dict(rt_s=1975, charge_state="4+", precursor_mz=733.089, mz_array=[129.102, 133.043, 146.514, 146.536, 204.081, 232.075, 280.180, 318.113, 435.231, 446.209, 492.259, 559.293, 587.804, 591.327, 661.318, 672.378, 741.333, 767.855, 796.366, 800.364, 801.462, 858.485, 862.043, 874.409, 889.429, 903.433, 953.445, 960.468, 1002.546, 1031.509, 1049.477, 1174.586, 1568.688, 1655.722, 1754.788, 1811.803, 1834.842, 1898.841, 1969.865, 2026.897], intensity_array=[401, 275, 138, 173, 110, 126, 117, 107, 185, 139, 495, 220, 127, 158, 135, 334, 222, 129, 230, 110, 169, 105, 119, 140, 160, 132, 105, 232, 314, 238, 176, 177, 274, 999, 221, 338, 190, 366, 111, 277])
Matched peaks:
492.259	y3
591.327	y4
801.462	y6
858.485	y7
1002.546	y9
1174.586	y11
587.804	y11++
661.318	y12++
741.333	y13++
1568.688	y14
1655.722	y15
1754.788	y16
1811.803	y17
1898.841	y18
1969.865	y19
2026.897	y20
1049.477	y21++
559.293	b5
672.378	b6
903.433	b8
960.468	b9
1031.509	b10
129.102	y1-H2O
1834.842	y18-CH4SO
204.081	int. C(cam)A-CO
232.075	int. C(cam)A
318.113	int. DAM
446.209	int. KDAM
133.043	C(cam) immonium
Proposed peptide: IKDAMIC(cam)AGASGVSSC(cam)M(ox)GDSGGPLVC(cam)K(cam)K
Probability correct: 75%
Competing matches: none in contention
Neutral mass: 2928.327 Da

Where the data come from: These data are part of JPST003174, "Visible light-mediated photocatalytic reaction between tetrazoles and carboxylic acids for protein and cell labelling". Proteins were subjected to digestion with trypsin. Fragmentation: HCD.